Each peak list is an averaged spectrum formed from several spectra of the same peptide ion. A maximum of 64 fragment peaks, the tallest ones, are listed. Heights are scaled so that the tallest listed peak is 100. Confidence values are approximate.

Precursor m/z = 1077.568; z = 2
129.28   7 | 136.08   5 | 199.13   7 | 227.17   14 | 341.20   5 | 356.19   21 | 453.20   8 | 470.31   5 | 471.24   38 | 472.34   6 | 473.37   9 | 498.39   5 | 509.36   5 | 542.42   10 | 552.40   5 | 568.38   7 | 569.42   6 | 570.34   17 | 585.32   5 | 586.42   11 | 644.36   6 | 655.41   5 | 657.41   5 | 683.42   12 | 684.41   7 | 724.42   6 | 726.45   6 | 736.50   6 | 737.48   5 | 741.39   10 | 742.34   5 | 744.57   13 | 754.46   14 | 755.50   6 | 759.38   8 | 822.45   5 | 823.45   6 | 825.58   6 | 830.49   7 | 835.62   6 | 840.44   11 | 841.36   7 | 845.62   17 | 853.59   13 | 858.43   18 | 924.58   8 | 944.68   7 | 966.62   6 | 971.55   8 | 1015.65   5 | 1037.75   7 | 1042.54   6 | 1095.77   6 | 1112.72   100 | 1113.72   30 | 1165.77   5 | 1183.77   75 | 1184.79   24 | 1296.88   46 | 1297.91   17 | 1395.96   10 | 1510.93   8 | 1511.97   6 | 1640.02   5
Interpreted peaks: 473.37 = y4, 586.42 = y5, 744.57 = y7, 845.62 = y8, 944.68 = y9, 1015.65 = y10, 1112.72 = y11, 1183.77 = y12, 1296.88 = y13, 1395.96 = y14, 1510.93 = y15, 1640.02 = y16, 644.36 = b6, 759.38 = b7, 858.43 = b8, 971.55 = b9, 1042.54 = b10, 129.28 = y1-H2O, 568.38 = y5-H2O, 726.45 = y7-H2O, 1095.77 = y11-NH3, 1165.77 = y12-H2O, 924.58 = y18-H2O^2, 498.39 = b5-NH3, 741.39 = b7-H2O, 840.44 = b8-H2O, 830.49 = a8, 1113.72 = y11 13C, 1184.79 = y12 13C, 1297.91 = y13 13C, 1511.97 = y15 13C
Sequences that fit: {"SSNPEEDVIAPAVTGTLNVLK": "99%"}
Mods: none
Elemental formula: C93H156N24O34
Theoretical neutral mass: 2153.1216 Da
Explained intensity: 64%
Residues the ladder does not order: S1-E5, G15-T16, N18-K21

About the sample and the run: Origin (species): Zea mays. Ions fragmented via HCD. The fragment scans are low resolution (about ±0.5 m/z).